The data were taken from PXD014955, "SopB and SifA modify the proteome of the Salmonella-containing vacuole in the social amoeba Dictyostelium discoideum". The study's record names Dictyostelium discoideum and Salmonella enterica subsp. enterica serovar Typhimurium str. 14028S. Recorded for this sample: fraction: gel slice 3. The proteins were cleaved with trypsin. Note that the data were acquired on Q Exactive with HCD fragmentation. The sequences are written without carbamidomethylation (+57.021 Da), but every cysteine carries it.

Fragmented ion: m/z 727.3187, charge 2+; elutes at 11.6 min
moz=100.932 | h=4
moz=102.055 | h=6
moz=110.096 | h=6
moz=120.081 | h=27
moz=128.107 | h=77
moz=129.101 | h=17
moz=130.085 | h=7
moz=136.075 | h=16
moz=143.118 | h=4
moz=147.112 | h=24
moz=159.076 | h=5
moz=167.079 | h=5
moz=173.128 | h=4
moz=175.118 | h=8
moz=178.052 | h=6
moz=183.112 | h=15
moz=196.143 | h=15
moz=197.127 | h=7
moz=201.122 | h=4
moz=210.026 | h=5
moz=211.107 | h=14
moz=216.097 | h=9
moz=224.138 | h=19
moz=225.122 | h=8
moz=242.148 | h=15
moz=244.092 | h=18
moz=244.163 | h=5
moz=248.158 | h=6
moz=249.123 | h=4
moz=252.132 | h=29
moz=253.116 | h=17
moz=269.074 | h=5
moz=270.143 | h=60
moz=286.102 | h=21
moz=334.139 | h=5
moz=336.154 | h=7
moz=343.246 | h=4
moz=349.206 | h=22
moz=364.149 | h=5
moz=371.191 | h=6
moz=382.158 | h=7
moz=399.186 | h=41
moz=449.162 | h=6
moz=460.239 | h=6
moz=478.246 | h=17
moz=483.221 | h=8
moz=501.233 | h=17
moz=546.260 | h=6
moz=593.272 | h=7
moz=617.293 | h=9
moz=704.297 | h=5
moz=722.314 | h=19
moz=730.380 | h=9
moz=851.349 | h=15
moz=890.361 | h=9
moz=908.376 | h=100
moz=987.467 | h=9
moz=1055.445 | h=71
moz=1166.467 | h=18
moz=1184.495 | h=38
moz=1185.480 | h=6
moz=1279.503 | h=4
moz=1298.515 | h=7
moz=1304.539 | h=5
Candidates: {"(+42.01)-LNEFGEEDETTK": "65%"}
Precursor neutral mass: 1452.623 Da
Peak identities: 147.112 [y1], 248.158 [y2], 349.206 [y3], 478.246 [y4], 593.272 [y5], 722.314 [y6], 851.349 [y7], 908.376 [y8], 1055.445 [y9], 1184.495 [y10], 1298.515 [y11], 270.143 [b2], 399.186 [b3], 546.260 [b4], 129.101 [y1-H2O], 130.085 [y1-NH3], 460.239 [y4-H2O], 704.297 [y6-H2O], 890.361 [y8-H2O], 1166.467 [y10-H2O], 252.132 [b2-H2O], 253.116 [b2-NH3], 382.158 [b3-NH3], 128.107 [a1], 242.148 [a2], 371.191 [a3], 216.097 [int NE-CO], 244.092 [int NE], 334.139 [int EFG], 102.055 [imm E], 120.081 [imm F]